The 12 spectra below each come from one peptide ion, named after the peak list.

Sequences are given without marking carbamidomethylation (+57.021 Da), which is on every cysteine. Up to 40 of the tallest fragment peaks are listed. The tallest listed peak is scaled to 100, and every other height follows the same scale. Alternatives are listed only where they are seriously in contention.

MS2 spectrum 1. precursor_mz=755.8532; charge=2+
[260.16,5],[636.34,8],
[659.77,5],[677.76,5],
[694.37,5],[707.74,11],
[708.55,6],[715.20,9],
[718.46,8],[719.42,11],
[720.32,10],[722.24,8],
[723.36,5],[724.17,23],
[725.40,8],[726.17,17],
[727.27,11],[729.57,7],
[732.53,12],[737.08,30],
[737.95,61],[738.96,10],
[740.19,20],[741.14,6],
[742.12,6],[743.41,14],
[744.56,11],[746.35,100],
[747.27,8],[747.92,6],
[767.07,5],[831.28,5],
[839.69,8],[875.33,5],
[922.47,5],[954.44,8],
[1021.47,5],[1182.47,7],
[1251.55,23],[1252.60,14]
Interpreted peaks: y2 (260.16), y6 (726.17), y7 (839.69), y8 (954.44), y11^2+ (636.34), b8 (922.47), b9 (1021.47), b11 (1251.55), precursor-H2O^2+ (746.35), b11 isotope (1252.60)
Matches:
1) (-17.03)-QQTSEDIHVDDIK | 90%

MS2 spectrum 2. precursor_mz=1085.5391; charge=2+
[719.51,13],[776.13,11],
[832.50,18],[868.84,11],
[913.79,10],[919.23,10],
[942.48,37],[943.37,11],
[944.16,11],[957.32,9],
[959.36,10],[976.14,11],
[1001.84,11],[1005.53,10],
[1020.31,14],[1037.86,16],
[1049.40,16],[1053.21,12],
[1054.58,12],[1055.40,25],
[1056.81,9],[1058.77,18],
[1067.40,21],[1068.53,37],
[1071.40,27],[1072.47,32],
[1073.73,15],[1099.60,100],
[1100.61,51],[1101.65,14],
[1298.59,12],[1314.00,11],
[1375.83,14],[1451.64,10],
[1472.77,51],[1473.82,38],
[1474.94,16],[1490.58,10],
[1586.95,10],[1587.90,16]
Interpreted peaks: y6 (719.51), y7 (832.50), y10 (1099.60), y12 (1375.83), y13 (1472.77), y14 (1586.95), b9 (1071.40), b13 (1451.64), b9-NH3 (1054.58), y10 isotope (1100.61), y13 isotope (1473.82)
Matches:
1) GESFYNPYIPAVIQELDSK | 90%

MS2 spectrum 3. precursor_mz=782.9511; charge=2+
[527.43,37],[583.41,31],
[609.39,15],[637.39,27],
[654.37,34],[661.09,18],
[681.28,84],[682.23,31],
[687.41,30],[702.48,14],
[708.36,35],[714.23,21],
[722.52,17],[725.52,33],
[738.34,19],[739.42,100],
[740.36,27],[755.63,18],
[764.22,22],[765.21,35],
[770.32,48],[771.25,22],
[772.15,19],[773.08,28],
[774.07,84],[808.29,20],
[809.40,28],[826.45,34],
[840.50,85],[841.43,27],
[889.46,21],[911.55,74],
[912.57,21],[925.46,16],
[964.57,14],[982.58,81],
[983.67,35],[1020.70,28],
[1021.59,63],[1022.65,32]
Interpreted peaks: y5 (527.43), y7 (739.42), y8 (840.50), y9 (911.55), y10 (982.58), b5 (583.41), b6 (654.37), b7 (725.52), b8 (826.45), y10-H2O (964.57), b6-NH3 (637.39), b8-NH3 (809.40), precursor-H2O^2+ (774.07), y7 isotope (740.36), y8 isotope (841.43), y9 isotope (912.57), y10 isotope (983.67)
Matches:
1) ILENLAATPDPALVK | 90%

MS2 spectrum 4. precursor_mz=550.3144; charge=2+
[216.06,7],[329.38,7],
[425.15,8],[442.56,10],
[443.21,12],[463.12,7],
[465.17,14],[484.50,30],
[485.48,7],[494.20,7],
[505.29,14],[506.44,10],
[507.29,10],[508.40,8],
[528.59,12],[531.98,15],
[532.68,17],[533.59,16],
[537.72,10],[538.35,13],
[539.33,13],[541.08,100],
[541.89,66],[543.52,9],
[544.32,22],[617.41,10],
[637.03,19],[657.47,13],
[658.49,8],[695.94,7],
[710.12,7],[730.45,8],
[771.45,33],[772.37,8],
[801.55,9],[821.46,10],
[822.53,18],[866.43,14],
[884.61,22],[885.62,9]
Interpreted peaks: y5 (544.32), y6 (657.47), y7 (771.45), y8 (884.61), b2 (216.06), b4 (443.21), b4-H2O (425.15), b5-H2O (538.35), b5-NH3 (539.33), precursor-H2O^2+ (541.08), y7 isotope (772.37), y8 isotope (885.62)
Matches:
1) NTLNINAIAR | 90%

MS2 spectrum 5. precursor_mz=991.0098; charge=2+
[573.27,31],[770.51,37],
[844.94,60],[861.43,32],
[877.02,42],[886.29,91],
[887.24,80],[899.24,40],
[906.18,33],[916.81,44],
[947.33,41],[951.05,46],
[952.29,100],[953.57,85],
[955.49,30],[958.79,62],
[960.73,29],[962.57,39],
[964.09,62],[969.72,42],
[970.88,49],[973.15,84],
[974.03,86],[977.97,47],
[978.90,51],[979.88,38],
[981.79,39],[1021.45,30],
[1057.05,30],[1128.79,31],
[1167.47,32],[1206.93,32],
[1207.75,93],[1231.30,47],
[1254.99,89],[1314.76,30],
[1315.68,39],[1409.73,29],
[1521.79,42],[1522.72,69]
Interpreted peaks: y5 (573.27), y8 (886.29), y11 (1231.30), y17^2+ (955.49), b14 (1521.79), precursor-H2O^2+ (981.79)
Matches:
1) ALLDISHDTEAIEIPSEK | 90%

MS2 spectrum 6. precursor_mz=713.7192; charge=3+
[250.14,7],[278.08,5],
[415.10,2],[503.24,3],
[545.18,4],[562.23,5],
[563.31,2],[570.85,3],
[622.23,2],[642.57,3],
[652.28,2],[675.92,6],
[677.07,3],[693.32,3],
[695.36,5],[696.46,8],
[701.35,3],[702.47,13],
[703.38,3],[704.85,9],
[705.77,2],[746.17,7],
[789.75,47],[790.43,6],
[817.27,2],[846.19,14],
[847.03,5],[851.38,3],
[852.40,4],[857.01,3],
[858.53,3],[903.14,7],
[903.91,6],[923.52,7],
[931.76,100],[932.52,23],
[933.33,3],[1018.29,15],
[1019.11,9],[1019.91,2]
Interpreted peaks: y14^2+ (789.75), y15^2+ (846.19), y16^2+ (903.14), y17^2+ (931.76), b2 (278.08), b5 (562.23), a2 (250.14), b5 isotope (563.31)
Matches:
1) NYGNISASTVLFVLDELRK | 90%

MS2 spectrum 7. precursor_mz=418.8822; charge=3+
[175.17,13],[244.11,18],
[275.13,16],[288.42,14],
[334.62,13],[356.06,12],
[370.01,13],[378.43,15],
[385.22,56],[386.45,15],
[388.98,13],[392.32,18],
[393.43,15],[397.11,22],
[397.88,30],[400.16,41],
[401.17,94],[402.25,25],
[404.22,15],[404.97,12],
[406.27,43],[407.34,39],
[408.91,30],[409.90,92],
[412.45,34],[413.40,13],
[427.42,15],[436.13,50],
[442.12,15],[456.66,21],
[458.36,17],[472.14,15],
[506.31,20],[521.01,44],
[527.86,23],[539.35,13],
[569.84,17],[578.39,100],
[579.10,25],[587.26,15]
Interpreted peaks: y2 (244.11), y4 (472.14), y5 (587.26), y9^2+ (521.01), y10^2+ (578.39), b5 (539.35), b6^2+ (334.62), b7^2+ (392.32), b9^2+ (506.31)
Matches:
1) VDRPAEDVEPK | 99%

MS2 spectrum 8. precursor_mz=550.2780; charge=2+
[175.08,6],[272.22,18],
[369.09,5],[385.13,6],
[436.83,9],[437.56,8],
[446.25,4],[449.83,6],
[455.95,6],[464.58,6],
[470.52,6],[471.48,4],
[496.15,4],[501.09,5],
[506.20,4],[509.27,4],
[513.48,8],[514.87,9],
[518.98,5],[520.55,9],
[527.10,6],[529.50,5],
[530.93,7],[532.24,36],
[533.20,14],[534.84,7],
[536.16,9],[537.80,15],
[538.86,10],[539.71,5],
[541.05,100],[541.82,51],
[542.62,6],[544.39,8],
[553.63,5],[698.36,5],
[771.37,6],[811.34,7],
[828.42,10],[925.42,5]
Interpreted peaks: y1 (175.08), y2 (272.22), y3 (385.13), y4 (513.48), y7^2+ (449.83), b7 (828.42), b8 (925.42), b6-NH3 (698.36), b7-NH3 (811.34), precursor-H2O^2+ (541.05)
Matches:
1) NSQQEQLPR | 99%

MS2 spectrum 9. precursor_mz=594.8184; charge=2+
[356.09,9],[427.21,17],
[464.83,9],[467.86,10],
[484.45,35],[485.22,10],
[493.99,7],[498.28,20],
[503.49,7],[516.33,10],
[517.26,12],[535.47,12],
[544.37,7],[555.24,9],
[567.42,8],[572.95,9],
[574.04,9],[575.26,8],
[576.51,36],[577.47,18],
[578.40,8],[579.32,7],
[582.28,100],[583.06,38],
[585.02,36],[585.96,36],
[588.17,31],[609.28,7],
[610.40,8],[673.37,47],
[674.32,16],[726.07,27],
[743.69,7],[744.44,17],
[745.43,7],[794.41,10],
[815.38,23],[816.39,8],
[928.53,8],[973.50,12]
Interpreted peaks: y4 (517.26), y6 (673.37), y7 (744.44), y8 (815.38), y9 (928.53), y9^2+ (464.83), b5 (516.33), b3-H2O (356.09), b4-H2O (427.21), b5-H2O (498.28), b6-H2O (555.24), y6 isotope (674.32), y7 isotope (745.43), y8 isotope (816.39)
Matches:
1) EMIAAGVQELK | 99%

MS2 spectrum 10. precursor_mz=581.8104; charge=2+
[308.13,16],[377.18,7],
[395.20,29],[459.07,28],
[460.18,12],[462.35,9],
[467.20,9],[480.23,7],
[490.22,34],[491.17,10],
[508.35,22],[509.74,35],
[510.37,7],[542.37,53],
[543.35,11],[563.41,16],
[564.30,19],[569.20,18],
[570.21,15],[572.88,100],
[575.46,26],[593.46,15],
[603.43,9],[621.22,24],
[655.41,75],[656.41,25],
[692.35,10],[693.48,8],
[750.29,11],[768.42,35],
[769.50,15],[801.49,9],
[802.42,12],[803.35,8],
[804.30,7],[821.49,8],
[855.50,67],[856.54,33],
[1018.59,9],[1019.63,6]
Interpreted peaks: y4 (542.37), y5 (655.41), y7 (855.50), y8 (1018.59), y8^2+ (509.74), b3 (308.13), b5 (508.35), b6 (621.22), b5-H2O (490.22), a5 (480.23), b4 or y3 (395.20), y6 or b7 (768.42), precursor-H2O^2+ (572.88), b5-H2O isotope (491.17), y4 isotope (543.35), y5 isotope (656.41), y7 isotope (856.54), y8 isotope (1019.63)
Matches:
1) SGYSIIFTFK | 99%

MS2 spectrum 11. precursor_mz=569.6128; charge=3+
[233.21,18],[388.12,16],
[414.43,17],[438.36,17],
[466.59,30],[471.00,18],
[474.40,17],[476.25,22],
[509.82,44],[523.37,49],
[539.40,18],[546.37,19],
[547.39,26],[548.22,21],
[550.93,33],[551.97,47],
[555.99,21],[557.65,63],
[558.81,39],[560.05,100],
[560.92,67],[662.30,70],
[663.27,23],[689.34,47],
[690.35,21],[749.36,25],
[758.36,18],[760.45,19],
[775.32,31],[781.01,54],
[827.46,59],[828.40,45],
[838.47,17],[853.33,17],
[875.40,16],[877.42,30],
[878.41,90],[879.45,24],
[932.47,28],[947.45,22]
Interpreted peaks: y6 (689.34), y7 (760.45), y8 (875.40), y8^2+ (438.36), y9 (932.47), y9^2+ (466.59), y10^2+ (523.37), b6 (662.30), b7 (775.32), b9 (947.45), b9^2+ (474.40), b10^2+ (509.82), b15^2+ (781.01), b7-NH3 (758.36), b6 isotope (663.27), y6 isotope (690.35)
Matches:
1) YLNEAALGDANEDAIK | 90%

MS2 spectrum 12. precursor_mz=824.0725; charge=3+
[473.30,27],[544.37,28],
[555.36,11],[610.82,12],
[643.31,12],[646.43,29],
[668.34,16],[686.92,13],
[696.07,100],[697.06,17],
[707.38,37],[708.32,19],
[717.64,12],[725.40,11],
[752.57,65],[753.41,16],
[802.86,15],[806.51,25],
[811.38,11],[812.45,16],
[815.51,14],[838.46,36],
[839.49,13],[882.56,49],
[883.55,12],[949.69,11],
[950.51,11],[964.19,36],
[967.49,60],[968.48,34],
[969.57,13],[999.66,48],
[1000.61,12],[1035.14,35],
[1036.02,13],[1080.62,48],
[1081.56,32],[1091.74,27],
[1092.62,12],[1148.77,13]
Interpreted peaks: y4 (473.30), y5 (544.37), y6 (707.38), y7 (838.46), y8 (967.49), y9 (1080.62), b12^2+ (610.82), b13^2+ (646.43), b14^2+ (696.07), b15^2+ (752.57), b17^2+ (882.56), b18^2+ (964.19), b18^3+ (643.31), b19^2+ (999.66), b20^2+ (1035.14), b21^2+ (1091.74), b22^2+ (1148.77), y8-NH3 (950.51), b14-H2O^2+ (686.92), y6 isotope (708.32), y7 isotope (839.49), y8 isotope (968.48), y9 isotope (1081.56)
Matches:
1) (+42.01)-ATDHAKPPSASDAVLEMYAAINR | 95%

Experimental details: Species: Ceratopteris richardii. Digestion: trypsin. Acquisition instrument: Orbitrap Fusion. Low-resolution MS/MS; allow 0.5 m/z on fragment masses.